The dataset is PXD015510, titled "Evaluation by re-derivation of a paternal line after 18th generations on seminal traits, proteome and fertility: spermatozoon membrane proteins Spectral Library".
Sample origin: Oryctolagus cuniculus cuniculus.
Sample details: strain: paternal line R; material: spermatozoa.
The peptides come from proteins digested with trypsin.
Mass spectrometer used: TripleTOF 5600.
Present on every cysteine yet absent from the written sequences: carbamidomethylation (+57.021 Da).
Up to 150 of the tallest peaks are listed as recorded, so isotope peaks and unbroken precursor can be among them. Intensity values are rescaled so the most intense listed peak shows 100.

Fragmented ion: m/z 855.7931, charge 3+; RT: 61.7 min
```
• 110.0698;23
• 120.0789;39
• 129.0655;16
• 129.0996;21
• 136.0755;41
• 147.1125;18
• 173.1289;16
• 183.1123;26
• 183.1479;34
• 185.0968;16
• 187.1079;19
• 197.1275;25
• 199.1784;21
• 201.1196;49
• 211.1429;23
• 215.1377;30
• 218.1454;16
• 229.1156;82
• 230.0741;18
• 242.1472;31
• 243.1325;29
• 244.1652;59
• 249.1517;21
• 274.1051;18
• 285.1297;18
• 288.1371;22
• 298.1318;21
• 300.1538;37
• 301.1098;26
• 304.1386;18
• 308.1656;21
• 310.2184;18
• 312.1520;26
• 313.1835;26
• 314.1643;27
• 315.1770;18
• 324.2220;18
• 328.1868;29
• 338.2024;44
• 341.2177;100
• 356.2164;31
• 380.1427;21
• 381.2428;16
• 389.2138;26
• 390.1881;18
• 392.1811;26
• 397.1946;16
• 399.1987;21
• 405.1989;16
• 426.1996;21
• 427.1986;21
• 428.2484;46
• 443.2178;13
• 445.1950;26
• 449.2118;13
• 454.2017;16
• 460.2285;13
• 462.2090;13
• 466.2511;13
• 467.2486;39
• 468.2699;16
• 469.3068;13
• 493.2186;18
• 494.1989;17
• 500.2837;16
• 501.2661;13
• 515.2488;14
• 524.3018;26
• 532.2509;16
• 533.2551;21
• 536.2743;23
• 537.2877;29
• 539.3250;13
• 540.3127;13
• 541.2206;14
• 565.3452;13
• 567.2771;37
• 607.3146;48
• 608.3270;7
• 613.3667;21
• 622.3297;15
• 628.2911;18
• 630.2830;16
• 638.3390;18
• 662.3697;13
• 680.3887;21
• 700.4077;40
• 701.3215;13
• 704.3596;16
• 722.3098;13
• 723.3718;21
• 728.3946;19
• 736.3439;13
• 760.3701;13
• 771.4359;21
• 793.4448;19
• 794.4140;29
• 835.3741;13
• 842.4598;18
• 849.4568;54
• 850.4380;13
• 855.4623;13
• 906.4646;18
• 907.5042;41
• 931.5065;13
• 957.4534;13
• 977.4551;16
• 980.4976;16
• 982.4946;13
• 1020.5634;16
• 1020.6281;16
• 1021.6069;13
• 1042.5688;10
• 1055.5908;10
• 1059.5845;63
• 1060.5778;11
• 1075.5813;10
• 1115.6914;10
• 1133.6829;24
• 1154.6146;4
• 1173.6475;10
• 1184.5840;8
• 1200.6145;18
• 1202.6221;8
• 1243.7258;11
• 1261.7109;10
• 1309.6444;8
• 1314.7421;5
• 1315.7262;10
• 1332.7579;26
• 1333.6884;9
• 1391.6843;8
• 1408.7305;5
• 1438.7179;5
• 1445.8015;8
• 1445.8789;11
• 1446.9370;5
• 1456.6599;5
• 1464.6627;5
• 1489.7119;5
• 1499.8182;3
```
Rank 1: LDVAGGDLTDYLAQLLLATGHSPPK [0.99]
Calculated mass: 2564.3486 Da
Precursor mass error: +3.4 ppm
Intensity explained: 25%
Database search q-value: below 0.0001
From protein: Uncharacterized protein (LOC100359206, G1U4K9)
Location: 1051-1075
Precursor neutral mass: 2564.357 Da
Fragment annotation: [(110.0698, "H immonium"), (136.0755, "Y immonium"), (147.1125, "y1"), (201.1196, "a2"), (229.1156, "b2"), (244.1652, "y2"), (328.1868, "b3"), (341.2177, "y3"), (380.1427, "int TDY"), (392.1811, "int DYL"), (428.2484, "y4"), (445.1950, "int DLTD"), (622.3297, "y6"), (628.2911, "b7"), (723.3718, "y7"), (794.4140, "y8"), (907.5042, "y9"), (957.4534, "b10"), (1243.7258, "y12-18"), (1261.7109, "y12"), (1314.7421, "y13-18"), (1315.7262, "y13-17"), (1332.7579, "y13")]